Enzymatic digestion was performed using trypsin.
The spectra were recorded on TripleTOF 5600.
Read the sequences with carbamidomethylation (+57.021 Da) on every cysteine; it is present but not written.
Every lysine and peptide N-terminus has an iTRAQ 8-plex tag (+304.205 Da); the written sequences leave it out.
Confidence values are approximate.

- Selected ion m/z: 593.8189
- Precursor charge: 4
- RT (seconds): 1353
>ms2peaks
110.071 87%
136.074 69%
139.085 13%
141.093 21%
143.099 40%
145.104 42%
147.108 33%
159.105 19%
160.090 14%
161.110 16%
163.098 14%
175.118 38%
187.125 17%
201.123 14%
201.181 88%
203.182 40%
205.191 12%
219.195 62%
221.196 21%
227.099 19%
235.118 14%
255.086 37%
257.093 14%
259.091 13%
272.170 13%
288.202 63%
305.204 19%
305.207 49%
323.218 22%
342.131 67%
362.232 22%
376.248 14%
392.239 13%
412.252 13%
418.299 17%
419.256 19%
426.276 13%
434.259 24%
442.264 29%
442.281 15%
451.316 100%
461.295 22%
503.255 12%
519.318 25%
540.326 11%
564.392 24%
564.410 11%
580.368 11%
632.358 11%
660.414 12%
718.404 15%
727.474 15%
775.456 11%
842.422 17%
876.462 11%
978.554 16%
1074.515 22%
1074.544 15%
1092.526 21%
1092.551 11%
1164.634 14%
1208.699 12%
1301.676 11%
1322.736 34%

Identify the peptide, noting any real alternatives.
HFETGESLPEDVYLK
Match confidence: high

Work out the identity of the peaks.
imm. H: 110.071
imm. Y: 136.074
int. PED: 342.131
b1: 442.264
y1: 451.316
b6++: 503.255
y2: 564.410
y8-NH3++: 632.358
y3: 727.474
b5: 876.462
b7-H2O: 1074.515
b7: 1092.526

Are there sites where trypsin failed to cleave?
No, none.